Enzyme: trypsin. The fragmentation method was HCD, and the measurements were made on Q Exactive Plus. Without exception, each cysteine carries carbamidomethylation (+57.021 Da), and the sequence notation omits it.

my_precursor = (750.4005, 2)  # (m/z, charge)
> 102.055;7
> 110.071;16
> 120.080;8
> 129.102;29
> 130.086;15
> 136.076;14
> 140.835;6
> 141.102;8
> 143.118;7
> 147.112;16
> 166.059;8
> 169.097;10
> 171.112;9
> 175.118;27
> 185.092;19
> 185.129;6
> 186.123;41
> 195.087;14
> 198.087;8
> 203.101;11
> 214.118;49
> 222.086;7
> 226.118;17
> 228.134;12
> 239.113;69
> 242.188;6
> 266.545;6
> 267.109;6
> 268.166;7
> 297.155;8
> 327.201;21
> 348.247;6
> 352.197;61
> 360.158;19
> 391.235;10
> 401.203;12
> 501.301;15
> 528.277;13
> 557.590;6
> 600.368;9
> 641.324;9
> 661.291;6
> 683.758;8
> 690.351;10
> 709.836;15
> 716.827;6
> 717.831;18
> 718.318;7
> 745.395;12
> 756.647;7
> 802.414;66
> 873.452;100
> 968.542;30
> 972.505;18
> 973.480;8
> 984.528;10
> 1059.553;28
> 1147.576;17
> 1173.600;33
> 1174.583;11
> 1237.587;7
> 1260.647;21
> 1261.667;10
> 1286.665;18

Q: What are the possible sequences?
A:
1) NVLNSVAGGGQSQLR (prob. 99%)

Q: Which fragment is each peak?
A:
| m/z | ion |
|---|---|
| 175.118 | y1+ |
| 745.395 | y7+ |
| 802.414 | y8+ |
| 873.452 | y9+ |
| 1059.553 | y11+ |
| 1173.600 | y12+ |
| 214.118 | b2+ |
| 327.201 | b3+ |
| 528.277 | b5+ |
| 186.123 | a2+ |
| 228.134 | int(VAG) |

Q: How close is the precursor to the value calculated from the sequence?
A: theoretical_mz=750.3999; error=+0.8 ppm.

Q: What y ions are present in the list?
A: y1, y7, y8, y9, y11 and y12.